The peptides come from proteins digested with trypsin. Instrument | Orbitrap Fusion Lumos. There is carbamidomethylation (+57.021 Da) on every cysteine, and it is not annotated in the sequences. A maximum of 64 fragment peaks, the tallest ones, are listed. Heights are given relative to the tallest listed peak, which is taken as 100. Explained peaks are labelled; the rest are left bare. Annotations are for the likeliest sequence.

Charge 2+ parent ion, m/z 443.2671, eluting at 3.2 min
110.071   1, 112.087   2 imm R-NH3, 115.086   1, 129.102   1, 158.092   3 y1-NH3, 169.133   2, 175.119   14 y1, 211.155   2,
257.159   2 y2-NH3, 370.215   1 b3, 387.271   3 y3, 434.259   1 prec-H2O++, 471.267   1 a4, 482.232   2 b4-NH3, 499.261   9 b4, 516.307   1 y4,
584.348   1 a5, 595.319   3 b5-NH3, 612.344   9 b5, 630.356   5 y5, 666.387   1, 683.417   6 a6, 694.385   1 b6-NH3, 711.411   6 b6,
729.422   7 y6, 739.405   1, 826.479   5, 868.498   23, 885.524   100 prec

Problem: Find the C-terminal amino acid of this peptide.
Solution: That is arginine (R).

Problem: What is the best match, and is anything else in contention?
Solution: RVNELVR (0.95)

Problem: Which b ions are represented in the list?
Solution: b3, b4, b5 and b6.

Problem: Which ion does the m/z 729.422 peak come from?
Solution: The peak at m/z 729.422 is y6: the last 6 residues (VNELVR), charge 1+.